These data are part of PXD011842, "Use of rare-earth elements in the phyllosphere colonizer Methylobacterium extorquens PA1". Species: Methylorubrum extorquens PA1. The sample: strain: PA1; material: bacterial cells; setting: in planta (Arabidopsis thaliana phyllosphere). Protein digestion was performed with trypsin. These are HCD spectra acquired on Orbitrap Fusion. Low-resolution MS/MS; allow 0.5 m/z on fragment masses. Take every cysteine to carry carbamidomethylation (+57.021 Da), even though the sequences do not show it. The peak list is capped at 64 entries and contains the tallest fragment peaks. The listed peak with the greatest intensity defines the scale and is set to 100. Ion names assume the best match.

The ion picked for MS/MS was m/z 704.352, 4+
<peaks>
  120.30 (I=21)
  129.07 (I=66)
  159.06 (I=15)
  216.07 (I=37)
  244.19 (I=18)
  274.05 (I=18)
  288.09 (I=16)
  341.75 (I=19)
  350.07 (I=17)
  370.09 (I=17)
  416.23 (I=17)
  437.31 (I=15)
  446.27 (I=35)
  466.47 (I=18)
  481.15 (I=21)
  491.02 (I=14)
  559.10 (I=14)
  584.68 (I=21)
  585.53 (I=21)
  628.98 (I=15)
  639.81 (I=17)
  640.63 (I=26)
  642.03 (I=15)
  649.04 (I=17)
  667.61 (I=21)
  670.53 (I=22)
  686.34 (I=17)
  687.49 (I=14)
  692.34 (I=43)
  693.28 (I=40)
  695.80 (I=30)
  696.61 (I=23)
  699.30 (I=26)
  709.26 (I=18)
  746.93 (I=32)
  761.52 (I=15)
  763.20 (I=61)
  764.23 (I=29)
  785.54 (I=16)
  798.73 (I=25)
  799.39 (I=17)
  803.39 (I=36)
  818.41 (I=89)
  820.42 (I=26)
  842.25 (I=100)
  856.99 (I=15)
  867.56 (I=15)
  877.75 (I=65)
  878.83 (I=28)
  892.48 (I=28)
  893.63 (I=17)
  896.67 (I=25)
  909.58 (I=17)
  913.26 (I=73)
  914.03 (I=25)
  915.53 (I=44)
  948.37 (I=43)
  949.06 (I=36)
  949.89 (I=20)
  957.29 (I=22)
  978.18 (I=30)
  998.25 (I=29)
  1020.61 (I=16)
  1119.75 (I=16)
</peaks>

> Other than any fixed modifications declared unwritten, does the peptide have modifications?
No, nothing to report.

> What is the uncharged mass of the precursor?
2813.379 Da, calculated as (m/z − 1.00728) × 4.

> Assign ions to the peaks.
- y6, 692.34
- y8 +EA, 892.48
- y9 +K, 1020.61
- y11++ +EF, 649.04
- y14++ +ADI, 798.73
- y15++ +S, 842.25
- y16++ +A, 877.75
- y17++ +A, 913.26
- y18++ +A, 948.37
- y19++ +V, 998.25
- y21++ +DK, 1119.75
- y21+++, 746.93
- y23+++ +DV, 818.41
- y26+++ +GSF, 915.53
- b2 +AG, 129.07
- b3 +S, 216.07
- b8, 820.42
- y13++ or y7, 763.20
- y8 isotope, 893.63

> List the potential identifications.
AGSFDVDKVAAASADIEFKEAPEGYVK
Confidence in the match: near certain

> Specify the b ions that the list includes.
b2, b3 and b8.

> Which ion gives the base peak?
Identity of m/z 842.25: y15++ - the last 15 residues (SADIEFKEAPEGYVK), charge 2+.

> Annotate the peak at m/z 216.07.
The ion b3 accounts for m/z 216.07: the first 3 residues (AGS), charge 1+.

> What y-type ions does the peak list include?
y6, y8, y9, y11, y14, y15, y16, y17, y18, y19, y21, y23 and y26.